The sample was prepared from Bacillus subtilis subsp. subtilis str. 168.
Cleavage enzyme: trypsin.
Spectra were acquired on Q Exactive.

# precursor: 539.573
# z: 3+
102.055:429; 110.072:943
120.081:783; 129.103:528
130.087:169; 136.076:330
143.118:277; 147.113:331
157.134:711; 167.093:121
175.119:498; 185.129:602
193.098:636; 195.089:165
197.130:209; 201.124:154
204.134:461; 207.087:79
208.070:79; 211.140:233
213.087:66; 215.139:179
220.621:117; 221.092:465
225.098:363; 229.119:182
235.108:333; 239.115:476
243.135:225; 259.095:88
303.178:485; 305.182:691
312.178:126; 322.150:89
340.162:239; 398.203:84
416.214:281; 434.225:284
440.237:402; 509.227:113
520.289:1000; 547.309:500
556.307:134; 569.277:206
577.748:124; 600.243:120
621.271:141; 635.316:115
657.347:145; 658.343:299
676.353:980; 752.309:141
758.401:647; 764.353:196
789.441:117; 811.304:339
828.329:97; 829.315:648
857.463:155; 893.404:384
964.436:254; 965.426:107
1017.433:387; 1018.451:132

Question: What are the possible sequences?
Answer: LN[Deamidated]FSHGDFEEHGAR [0.99]

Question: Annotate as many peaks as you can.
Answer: {"immonium H": 110.072, "immonium F": 120.081, "y1+": 175.119, "y3+": 303.178, "immonium E": 102.055, "y4+": 440.237, "y9+": 1017.433, "y5+": 569.277, "b2+": 229.119, "a2+": 201.124, "y11++": 621.271, "y13++": 752.309, "y10++": 577.748, "y4++": 220.621, "y9++": 509.227}

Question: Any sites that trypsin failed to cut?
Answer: There are none.

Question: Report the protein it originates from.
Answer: Pyruvate kinase (pyk, P80885), residues 33 to 46.